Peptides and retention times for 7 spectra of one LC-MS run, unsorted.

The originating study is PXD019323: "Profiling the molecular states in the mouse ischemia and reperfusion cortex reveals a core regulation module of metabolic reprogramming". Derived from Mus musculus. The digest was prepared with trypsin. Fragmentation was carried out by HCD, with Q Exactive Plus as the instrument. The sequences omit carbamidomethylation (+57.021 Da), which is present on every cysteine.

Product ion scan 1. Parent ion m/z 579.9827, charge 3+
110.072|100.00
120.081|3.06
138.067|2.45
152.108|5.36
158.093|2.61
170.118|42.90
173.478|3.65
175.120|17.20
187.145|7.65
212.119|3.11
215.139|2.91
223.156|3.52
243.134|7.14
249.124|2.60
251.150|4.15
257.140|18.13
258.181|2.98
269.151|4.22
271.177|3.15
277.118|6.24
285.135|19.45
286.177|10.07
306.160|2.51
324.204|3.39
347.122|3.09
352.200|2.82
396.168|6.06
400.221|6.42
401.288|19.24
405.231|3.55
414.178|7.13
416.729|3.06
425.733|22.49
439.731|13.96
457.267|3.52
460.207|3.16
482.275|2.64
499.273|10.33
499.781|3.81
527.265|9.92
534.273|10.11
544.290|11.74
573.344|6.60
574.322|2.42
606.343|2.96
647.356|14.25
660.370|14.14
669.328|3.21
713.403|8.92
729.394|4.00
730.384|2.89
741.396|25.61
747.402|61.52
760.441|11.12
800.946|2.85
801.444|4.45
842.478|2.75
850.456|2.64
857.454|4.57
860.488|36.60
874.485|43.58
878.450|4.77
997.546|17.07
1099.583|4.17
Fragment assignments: 175.120 (y(1)); 401.288 (y(3)); 660.370 (y(6)); 747.402 (y(7)); 860.488 (y(8)); 997.546 (y(9)); 499.273 (y(9)++); 606.343 (y(10)++); 800.946 (y(13)++); 285.135 (b(2)); 414.178 (b(3)); 527.265 (b(4)); 741.396 (b(5)); 878.450 (b(6)); 439.731 (b(6)++); 669.328 (b(11)++); 158.093 (y(1)-NH3); 271.177 (y(2)-NH3); 729.394 (y(7)-H2O); 842.478 (y(8)-H2O); 396.168 (b(3)-H2O); 257.140 (a(2)); 713.403 (a(5)); 850.456 (a(6)); 215.139 (internal EL-CO); 223.156 (internal HL-CO); 243.134 (internal EL); 249.124 (internal FE-CO); 251.150 (internal HL); 277.118 (internal FE); 324.204 (internal K(hib)H-CO); 347.122 (internal SSGD); 352.200 (internal K(hib)H); 457.267 (internal ELK(hib)); 110.072 (imm(H)); 120.081 (imm(F)); 801.444 (y(13)++ iso1)
Possible peptides: {"HFELK(hib)HLSSGDLLR": 0.90}
Eluted at 29.1 min

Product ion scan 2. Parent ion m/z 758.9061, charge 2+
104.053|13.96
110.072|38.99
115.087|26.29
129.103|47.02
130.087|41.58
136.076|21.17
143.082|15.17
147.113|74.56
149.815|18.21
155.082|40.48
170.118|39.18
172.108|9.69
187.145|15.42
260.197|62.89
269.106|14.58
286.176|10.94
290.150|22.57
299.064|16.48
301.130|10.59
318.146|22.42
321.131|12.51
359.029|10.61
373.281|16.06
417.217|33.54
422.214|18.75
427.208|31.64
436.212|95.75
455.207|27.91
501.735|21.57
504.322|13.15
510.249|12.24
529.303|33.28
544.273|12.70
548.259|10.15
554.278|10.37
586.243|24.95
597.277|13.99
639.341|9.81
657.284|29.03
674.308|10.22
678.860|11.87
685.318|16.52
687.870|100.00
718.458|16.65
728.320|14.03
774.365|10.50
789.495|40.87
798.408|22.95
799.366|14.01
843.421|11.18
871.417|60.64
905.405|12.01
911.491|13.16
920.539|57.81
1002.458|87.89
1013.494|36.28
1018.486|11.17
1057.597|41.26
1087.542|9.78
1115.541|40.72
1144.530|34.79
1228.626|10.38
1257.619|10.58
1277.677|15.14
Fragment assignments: 147.113 (y(1)); 260.197 (y(2)); 373.281 (y(3)); 504.322 (y(4)); 718.458 (y(5)); 789.495 (y(6)); 920.539 (y(7)); 1057.597 (y(8)); 529.303 (y(8)++); 1277.677 (y(10)); 639.341 (y(10)++); 687.870 (y(11)++); 143.082 (b(2)); 597.277 (b(6)); 728.320 (b(7)); 799.366 (b(8)); 1013.494 (b(9)); 1144.530 (b(10)); 1257.619 (b(11)); 129.103 (y(1)-H2O); 130.087 (y(1)-NH3); 115.087 (a(2)); 155.082 (internal PG); 269.106 (internal HM); 286.176 (internal AK(hib)); 301.130 (internal YH); 318.146 (internal PGY); 417.217 (internal MAK(hib)); 455.207 (internal PGYH); 548.259 (internal MAK(hib)M); 554.278 (internal HMAK(hib)); 586.243 (internal PGYHM); 657.284 (internal PGYHMA); 104.053 (imm(M)); 110.072 (imm(H)); 136.076 (imm(Y))
Possible peptides: {"AAPGYHMAK(hib)MIIK": 0.90}
Eluted at 26.5 min

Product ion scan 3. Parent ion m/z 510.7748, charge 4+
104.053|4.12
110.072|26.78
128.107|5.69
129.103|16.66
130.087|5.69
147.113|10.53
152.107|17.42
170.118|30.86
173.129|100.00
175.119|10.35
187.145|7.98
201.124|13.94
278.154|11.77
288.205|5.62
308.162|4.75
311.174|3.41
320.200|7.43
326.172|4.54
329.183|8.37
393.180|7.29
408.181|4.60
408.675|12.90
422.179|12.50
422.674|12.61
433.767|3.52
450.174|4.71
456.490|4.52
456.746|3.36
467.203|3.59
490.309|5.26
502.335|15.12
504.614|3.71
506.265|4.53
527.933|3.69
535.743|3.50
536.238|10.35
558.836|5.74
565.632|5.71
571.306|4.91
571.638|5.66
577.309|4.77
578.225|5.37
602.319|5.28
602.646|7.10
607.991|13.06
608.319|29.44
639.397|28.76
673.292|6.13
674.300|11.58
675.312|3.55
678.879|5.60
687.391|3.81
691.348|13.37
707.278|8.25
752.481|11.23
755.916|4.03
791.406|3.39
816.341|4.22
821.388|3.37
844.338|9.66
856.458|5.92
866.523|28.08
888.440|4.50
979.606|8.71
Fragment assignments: 175.119 (y(1)); 288.205 (y(2)); 502.335 (y(3)); 639.397 (y(4)); 320.200 (y(4)++); 752.481 (y(5)); 866.523 (y(6)); 433.767 (y(6)++); 979.606 (y(7)); 490.309 (y(7)++); 558.836 (y(8)++); 687.391 (y(10)++); 755.916 (y(11)++); 856.458 (y(14)++); 571.306 (y(14)+++); 201.124 (b(2)); 329.183 (b(3)); 678.879 (y(10)-NH3++); 311.174 (b(3)-H2O); 173.129 (a(2)); 110.072 (imm(H)); 571.638 (y(14)+++ iso1)
Possible peptides: {"TVQGSGHQEHINIHK(hib)LR": 0.90}
Eluted at 12.8 min

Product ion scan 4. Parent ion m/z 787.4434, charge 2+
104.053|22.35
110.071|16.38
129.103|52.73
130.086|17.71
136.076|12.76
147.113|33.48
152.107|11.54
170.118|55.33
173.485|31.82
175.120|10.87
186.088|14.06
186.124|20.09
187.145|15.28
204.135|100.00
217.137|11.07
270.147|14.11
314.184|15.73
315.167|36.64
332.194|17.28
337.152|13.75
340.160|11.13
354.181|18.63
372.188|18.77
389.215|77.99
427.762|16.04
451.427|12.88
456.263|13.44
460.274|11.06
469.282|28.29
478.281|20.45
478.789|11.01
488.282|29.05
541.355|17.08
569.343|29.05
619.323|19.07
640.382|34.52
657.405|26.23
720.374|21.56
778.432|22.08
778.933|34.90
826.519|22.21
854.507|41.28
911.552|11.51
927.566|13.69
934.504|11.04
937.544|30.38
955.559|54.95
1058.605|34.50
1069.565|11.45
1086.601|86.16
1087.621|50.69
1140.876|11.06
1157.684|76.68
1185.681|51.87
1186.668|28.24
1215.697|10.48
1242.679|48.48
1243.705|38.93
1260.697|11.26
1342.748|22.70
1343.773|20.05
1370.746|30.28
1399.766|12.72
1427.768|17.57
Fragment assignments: 147.113 (y(1)); 204.135 (y(2)); 332.194 (y(3)); 389.215 (y(4)); 488.282 (y(5)); 619.323 (y(6)); 720.374 (y(7)); 934.504 (y(8)); 456.263 (b(4)); 569.343 (b(5)); 640.382 (b(6)); 854.507 (b(7)); 427.762 (b(7)++); 955.559 (b(8)); 478.281 (b(8)++); 1086.601 (b(9)); 1185.681 (b(10)); 1242.679 (b(11)); 1370.746 (b(12)); 1427.768 (b(13)); 129.103 (y(1)-H2O); 130.086 (y(1)-NH3); 186.124 (y(2)-H2O); 314.184 (y(3)-H2O); 315.167 (y(3)-NH3); 372.188 (y(4)-NH3); 1399.766 (y(13)-H2O); 340.160 (b(3)-NH3); 937.544 (b(8)-H2O); 469.282 (b(8)-H2O++); 1069.565 (b(9)-NH3); 826.519 (a(7)); 927.566 (a(8)); 1058.605 (a(9)); 1342.748 (a(12)); 778.432 (prec-H2O++); 778.933 (prec-NH3++); 186.088 (internal GQ); 104.053 (imm(M))
Possible peptides: {"RAEVLAK(hib)TMVGQGK": 0.90}
Eluted at 20.1 min

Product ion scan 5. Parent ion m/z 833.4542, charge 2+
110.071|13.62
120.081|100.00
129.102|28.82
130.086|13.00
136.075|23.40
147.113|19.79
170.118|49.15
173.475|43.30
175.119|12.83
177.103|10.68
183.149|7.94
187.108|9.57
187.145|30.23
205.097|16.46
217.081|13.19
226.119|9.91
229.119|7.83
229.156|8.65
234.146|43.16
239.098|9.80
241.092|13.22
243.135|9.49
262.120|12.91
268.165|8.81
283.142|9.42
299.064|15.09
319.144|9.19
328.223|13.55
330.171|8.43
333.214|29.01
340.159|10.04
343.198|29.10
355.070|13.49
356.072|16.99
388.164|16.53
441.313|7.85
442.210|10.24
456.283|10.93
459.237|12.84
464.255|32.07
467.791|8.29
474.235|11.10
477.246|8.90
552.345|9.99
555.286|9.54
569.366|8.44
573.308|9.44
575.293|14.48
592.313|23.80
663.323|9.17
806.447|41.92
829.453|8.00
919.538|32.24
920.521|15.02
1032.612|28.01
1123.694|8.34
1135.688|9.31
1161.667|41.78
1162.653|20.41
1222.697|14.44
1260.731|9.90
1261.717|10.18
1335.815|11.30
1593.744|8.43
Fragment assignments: 147.113 (y(1)); 234.146 (y(2)); 333.214 (y(3)); 464.255 (y(4)); 592.313 (y(5)); 806.447 (y(6)); 919.538 (y(7)); 1032.612 (y(8)); 1161.667 (y(9)); 1260.731 (y(10)); 205.097 (b(2)); 262.120 (b(3)); 319.144 (b(4)); 129.102 (y(1)-H2O); 130.086 (y(1)-NH3); 575.293 (y(5)-NH3); 388.164 (b(5)-H2O); 177.103 (a(2)); 187.108 (internal SV); 229.119 (internal VE); 243.135 (internal EL); 328.223 (internal LK(hib)); 343.198 (internal K(hib)Q); 441.313 (internal LLK(hib)); 456.283 (internal LK(hib)Q); 569.366 (internal LLK(hib)Q); 573.308 (internal K(hib)QMV); 120.081 (imm(F))
Possible peptides: {"FGGGSVELLK(hib)QMVSK": 0.90}
Eluted at 43.9 min

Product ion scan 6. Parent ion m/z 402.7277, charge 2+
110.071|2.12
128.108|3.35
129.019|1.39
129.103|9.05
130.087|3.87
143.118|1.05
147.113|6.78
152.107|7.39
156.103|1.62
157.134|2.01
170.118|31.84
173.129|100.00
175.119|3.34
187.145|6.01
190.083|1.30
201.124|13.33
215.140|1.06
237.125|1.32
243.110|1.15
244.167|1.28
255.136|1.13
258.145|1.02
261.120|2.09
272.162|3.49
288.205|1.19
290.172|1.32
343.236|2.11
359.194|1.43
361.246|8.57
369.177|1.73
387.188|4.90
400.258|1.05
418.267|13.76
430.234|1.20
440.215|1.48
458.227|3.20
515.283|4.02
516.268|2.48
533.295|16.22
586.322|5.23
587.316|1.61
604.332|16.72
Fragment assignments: 147.113 (y(1)); 361.246 (y(2)); 418.267 (y(3)); 533.295 (y(4)); 604.332 (y(5)); 201.124 (b(2)); 272.162 (b(3)); 387.188 (b(4)); 129.103 (y(1)-H2O); 130.087 (y(1)-NH3); 343.236 (y(2)-H2O); 400.258 (y(3)-H2O); 515.283 (y(4)-H2O); 516.268 (y(4)-NH3); 258.145 (y(4)-H2O++); 586.322 (y(5)-H2O); 369.177 (b(4)-H2O); 173.129 (a(2)); 244.167 (a(3)); 359.194 (a(4)); 458.227 (internal ADGK(hib))
Possible peptides: {"SLADGK(hib)K": 0.90}
Eluted at 6.6 min

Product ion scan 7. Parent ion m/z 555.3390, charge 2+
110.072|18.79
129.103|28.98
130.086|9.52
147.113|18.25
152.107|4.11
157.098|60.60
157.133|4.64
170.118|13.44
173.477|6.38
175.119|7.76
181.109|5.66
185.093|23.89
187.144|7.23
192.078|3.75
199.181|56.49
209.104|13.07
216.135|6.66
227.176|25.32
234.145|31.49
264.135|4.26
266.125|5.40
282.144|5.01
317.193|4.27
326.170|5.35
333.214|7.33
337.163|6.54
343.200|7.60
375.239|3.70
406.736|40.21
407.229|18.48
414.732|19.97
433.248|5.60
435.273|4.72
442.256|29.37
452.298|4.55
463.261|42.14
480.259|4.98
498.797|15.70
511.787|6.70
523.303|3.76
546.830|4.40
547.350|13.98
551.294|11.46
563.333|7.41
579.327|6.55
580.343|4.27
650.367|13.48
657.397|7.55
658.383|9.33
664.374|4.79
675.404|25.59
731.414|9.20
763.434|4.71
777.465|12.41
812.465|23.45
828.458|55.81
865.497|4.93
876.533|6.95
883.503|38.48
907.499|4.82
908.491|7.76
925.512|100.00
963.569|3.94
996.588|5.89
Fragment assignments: 147.113 (y(1)); 234.145 (y(2)); 333.214 (y(3)); 547.350 (y(4)); 675.404 (y(5)); 812.465 (y(6)); 406.736 (y(6)++); 883.503 (y(7)); 442.256 (y(7)++); 996.588 (y(8)); 498.797 (y(8)++); 227.176 (b(2)); 435.273 (b(4)); 563.333 (b(5)); 777.465 (b(6)); 876.533 (b(7)); 963.569 (b(8)); 129.103 (y(1)-H2O); 130.086 (y(1)-NH3); 216.135 (y(2)-H2O); 657.397 (y(5)-H2O); 658.383 (y(5)-NH3); 865.497 (y(7)-H2O); 433.248 (y(7)-H2O++); 199.181 (a(2)); 546.830 (prec-NH3++); 181.109 (internal AH-CO); 209.104 (internal AH); 266.125 (internal HQ); 337.163 (internal AHQ); 343.200 (internal QK(hib)); 480.259 (internal HQK(hib)); 551.294 (internal AHQK(hib)); 579.327 (internal HQK(hib)V); 110.072 (imm(H))
Possible peptides: {"LLAHQK(hib)VSK": 0.90}
Eluted at 8.0 min